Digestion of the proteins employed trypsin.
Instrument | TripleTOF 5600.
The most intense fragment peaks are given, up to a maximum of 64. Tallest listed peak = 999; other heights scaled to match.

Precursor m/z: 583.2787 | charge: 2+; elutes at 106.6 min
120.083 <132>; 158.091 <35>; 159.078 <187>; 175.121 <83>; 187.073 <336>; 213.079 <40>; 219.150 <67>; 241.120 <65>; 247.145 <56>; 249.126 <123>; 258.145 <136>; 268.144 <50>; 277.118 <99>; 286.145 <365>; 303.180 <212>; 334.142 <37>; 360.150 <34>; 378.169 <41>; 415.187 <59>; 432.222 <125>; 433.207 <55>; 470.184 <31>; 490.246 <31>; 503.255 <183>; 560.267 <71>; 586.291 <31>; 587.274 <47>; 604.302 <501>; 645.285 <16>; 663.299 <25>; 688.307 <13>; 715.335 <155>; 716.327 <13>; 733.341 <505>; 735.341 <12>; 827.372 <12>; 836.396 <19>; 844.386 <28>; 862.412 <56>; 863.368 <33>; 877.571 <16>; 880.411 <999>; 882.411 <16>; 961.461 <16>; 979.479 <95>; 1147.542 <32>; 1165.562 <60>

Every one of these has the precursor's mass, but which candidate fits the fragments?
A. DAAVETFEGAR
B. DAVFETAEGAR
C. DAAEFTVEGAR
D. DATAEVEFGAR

DAVFETAEGAR, option B. Matched fragment ions of the b and y series: 8 for A, 14 for B, 7 for C and 7 for D.

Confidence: 99%
What each peak is: {"y(8)": 880.411, "y(7)": 733.341, "y(6)": 604.302, "b(3)": 286.145, "b(2)": 187.073, "y(3)": 303.180, "a(2)": 159.078, "y(5)": 503.255, "y(7)-H2O": 715.335, "a(3)": 258.145, "immonium F": 120.083, "y(4)": 432.222, "int. FE": 277.118, "y(9)": 979.479, "y(1)": 175.121, "int. VF-CO": 219.150, "y(4)-NH3": 415.187, "int. VF": 247.145, "y(8)-H2O": 862.412, "b(4)": 433.207, "y(6)-NH3": 587.274, "int. FET": 378.169, "y(1)-NH3": 158.091, "b(8)": 863.368, "y(6)-H2O": 586.291, "y(9)++": 490.246, "b(6)": 663.299, "b(6)-H2O": 645.285, "y(9)-H2O": 961.461, "b(7)-H2O": 716.327}